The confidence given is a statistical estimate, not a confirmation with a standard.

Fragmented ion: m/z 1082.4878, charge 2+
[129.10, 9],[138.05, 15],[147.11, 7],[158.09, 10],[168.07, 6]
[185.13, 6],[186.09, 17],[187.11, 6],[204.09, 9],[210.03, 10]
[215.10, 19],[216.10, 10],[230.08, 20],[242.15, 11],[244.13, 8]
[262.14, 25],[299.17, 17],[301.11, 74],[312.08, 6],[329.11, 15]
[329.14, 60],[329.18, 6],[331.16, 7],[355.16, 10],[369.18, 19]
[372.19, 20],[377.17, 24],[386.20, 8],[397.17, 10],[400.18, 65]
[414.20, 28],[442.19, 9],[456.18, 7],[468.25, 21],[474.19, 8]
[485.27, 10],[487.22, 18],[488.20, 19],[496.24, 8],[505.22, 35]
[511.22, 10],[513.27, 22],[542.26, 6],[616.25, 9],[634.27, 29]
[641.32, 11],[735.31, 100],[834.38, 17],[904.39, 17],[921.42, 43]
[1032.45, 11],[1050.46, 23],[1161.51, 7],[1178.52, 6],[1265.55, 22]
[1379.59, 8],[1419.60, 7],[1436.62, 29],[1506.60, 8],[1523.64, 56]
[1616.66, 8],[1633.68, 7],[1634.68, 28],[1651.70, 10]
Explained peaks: y_1 147.11; y_2 262.14; y_3 377.17; y_4 505.22; y_5 634.27; y_6 735.31; y_7 834.38; y_8 921.42; y_9 1050.46; y_10 1178.52; y_11 1265.55; y_12 1379.59; y_13 1436.62; y_14 1523.64; y_15 1651.70; b_2 215.10; b_3 329.14; b_4 400.18; b_5 513.27; b_6 641.32; y_1-18 129.10; y_2-18 244.13; y_4-18 487.22; y_4-17 488.20; y_5-18 616.25; y_8-17 904.39; y_9-18 1032.45; y_14-17 1506.60; y_15-18 1633.68; y_15-17 1634.68; b_5-17 496.24; a_2 187.11; a_4 372.19; a_5 485.27; NA-28 internal 158.09; AL internal 185.13; NA internal 186.09; QS internal 216.10; DN internal 230.08; LQ internal 242.15; NAL internal 299.17; DNA internal 301.11; LQSG internal 386.20; DNAL internal 414.20; TEQD internal 474.19
Candidate: VDNALQSGNSQESVTEQDS[+27.9949]K 90%
Elemental formula: C85H138N26O40 | Precursor error: +2.2 ppm | Explained intensity: 84% | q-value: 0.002

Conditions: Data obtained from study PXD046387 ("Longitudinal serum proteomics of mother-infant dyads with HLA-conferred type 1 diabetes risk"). The sample originates from Homo sapiens. Experimental condition: material: serum; clinical group: HLA-conferred type 1 diabetes risk; time: time of delivery. Proteolysis was carried out with trypsin. Instrument: Q Exactive HF; fragmentation: HCD.